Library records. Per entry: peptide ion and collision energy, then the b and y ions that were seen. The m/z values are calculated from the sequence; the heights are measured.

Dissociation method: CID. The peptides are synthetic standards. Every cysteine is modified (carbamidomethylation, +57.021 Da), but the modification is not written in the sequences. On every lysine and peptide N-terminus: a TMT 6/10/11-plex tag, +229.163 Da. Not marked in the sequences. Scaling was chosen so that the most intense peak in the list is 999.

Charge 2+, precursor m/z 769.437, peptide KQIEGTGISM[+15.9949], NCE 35
253.0853 40 y2
423.1908 10 y4
507.8210 30 b5 2+
524.2385 10 y5
558.3448 120 b6 2+
581.2599 50 y6
586.8556 250 b7 2+
587.4281 310 b1
643.3976 999 b8 2+
686.9136 480 b9 2+
710.3026 30 y7
715.4867 90 b2
828.5707 80 b3
951.4452 10 y9
957.6133 190 b4
1014.6348 30 b5
1115.6825 60 b6
1172.7040 40 b7
1285.7880 90 b8
1372.8201 20 b9

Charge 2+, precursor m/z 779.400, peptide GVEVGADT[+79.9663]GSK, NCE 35
287.1917 40 b1
376.2757 200 y1
386.2601 90 b2
463.3078 40 y2
515.3027 340 b3
520.3292 999 y3
522.2522 10 y8 2+
586.7735 80 y9 2+
614.3711 340 b4
636.3077 50 y10 2+
671.3926 90 b5
701.3433 310 y4
742.4297 110 b6
816.3702 50 y5
857.4566 659 b7
887.4073 50 y6
944.4288 190 y7
1038.4706 50 b8
1043.4972 120 y8
1172.5398 50 y9
1182.5242 40 b10
1271.6082 10 y10

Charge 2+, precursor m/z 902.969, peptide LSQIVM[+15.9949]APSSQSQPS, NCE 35
331.1612 10 y3
343.2543 60 b1
418.1932 10 y4
430.2863 30 b2
546.2518 10 y5
558.3448 70 b3
633.2839 30 y6
671.4290 250 b4
720.3159 40 y7
770.4974 569 b5
817.3687 509 y8
888.4058 170 y9
917.5328 500 b6
988.5699 999 b7
1035.4412 180 y10
1085.6227 10 b8
1134.5095 110 y11
1172.6547 100 b9
1247.5936 30 y12
1259.6866 70 b10
1387.7452 80 b11
1462.6842 50 y14
1474.7773 40 b12
1602.8358 589 b13

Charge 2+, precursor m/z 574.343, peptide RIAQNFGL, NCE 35
189.1234 20 y2
336.1918 80 y3
349.7292 90 b4 2+
386.2713 90 b1
406.7506 320 b5 2+
450.2347 30 y4
480.2849 390 b6 2+
499.3554 60 b2
508.7956 999 b7 2+
570.3925 10 b3
649.3304 10 y6
698.4510 100 b4
762.4145 10 y7
812.4940 160 b5
959.5624 40 b6
1016.5839 40 b7

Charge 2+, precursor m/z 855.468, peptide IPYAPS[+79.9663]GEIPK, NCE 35
343.2543 999 b1
376.2757 819 y1
386.7419 20 y5 2+
440.3070 30 b2
470.2411 80 y6 2+
473.3285 929 y2
518.7675 50 y7 2+
554.2861 30 y8 2+
586.4125 320 y3
603.3704 230 b3
635.8177 450 y9 2+
674.4075 829 b4
684.3441 220 y10 2+
715.4551 130 y4
771.4603 70 b5
772.4766 430 y5
938.4586 659 b6
939.4750 300 y6
995.4800 40 b7
1036.5277 230 y7
1107.5648 130 y8
1124.5227 130 b8
1237.6067 350 b9
1270.6282 400 y9
1334.6595 130 b10
1367.6809 370 y10

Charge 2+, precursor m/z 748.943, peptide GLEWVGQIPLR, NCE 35
287.1917 220 b1
288.2030 20 y2
385.2558 280 y3
400.2757 300 b2
498.3398 120 y4
529.3184 939 b3
626.3984 70 y5
683.4199 659 y6
715.3976 649 b4
782.4883 430 y7
814.4661 480 b5
871.4875 160 b6
968.5676 999 y8
999.5461 889 b7
1097.6102 420 y9
1112.6301 739 b8
1209.6830 30 b9
1210.6942 150 y10
1322.7670 180 b10

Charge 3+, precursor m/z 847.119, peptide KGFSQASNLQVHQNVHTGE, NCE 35
443.1885 115 y4
503.8079 77 b5 2+
539.3265 38 b6 2+
582.8425 77 b7 2+
587.4281 154 b1
639.8640 269 b8 2+
644.4496 115 b2
656.2998 115 y6
688.3393 999 y12 2+
696.4060 346 b9 2+
760.4353 845 b10 2+
767.3738 346 y14 2+
784.3584 77 y7
809.9695 500 b11 2+
831.4031 77 y15 2+
874.9192 38 y16 2+
878.5500 269 b4
921.4173 192 y8
942.5283 77 b13 2+
999.5497 346 b14 2+
1006.6086 77 b5
1020.4857 192 y9
1049.0839 692 b15 2+
1077.6458 38 b6
1117.6134 115 b16 2+
1148.5443 154 y10
1278.7207 77 b8
1375.6713 38 y12
1519.8633 77 b10